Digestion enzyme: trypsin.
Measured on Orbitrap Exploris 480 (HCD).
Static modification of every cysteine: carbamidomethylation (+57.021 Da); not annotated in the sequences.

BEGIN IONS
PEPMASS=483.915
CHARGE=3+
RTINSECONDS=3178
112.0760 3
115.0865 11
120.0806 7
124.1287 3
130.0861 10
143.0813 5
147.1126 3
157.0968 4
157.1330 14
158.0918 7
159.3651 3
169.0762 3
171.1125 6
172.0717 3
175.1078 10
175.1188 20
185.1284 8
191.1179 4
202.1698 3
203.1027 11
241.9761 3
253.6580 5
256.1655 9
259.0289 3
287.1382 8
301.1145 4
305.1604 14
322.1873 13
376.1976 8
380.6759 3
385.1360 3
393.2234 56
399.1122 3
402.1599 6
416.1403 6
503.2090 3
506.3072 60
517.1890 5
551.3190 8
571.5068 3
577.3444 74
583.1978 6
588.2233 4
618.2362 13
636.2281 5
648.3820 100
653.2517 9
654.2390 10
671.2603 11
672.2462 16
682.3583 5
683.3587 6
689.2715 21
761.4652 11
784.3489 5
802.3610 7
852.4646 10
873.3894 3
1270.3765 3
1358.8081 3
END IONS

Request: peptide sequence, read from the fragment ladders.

The precursor's neutral mass is 1448.723 Da, given m/z 483.915 and charge 3+.

y series | from C-terminus | start H2O + H+ (19.018):
y1 175.1188: +156.1010 = R
y2 322.1873: +147.0685 = F
y3 393.2234: +71.0361 = A
y4 506.3072: +113.0838 = L/I
y5 577.3444: +71.0372 = A
y6 648.3820: +71.0376 = A
y7 761.4652: +113.0832 = L/I
Last y ion to MH+: 688.27 = a gap that this step does not resolve

Beginning at a proton (1.007), read the b ions from the N-terminus:
b2 203.1027: +202.0954 = a gap (could be A + M, or T + T, in either order)
b(n) 503.2090: +300.1063 = a gap (could be H + Y, or N + W, in either order)
b(n) 618.2362: +115.0272 = D
b(n) 689.2715: +71.0353 = A
b(n) 802.3610: +113.0895 = L/I
b(n) 873.3894: +71.0284 = A

So far the sequence reads {202.0954}{300.1063}DALAALAFR, with masses in place of the unread parts. Any L could be I.

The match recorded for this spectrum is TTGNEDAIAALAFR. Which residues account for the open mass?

202.0954 Da is TT, whose residues add up to 202.095.
300.1063 Da is GNE, whose residues add up to 300.107.
Its calculated mass is 1448.726 Da, and the precursor gives 1448.723.

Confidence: very high
Peaks accounted for: 115.09 is int. AA-CO, 120.08 is imm(F), 143.08 is int. AA, 157.13 is int. AI-CO, 158.09 is y1-NH3, 172.07 is int. GN, 175.11 is a2, 175.12 is y1, 185.13 is int. AI, 203.10 is b2, 253.66 is y4++, 256.17 is int. AIA, 301.11 is int. GNE, 305.16 is y2-NH3, 322.19 is y2, 376.20 is y3-NH3, 393.22 is y3, 402.16 is int. TGNE, 416.14 is int. GNED, 503.21 is b5, 506.31 is y4, 577.34 is y5, 618.24 is b6, 648.38 is y6, 671.26 is b7-H2O, 672.25 is b7-NH3, 689.27 is b7, 761.47 is y7, 784.35 is b8-H2O, 802.36 is b8, 873.39 is b9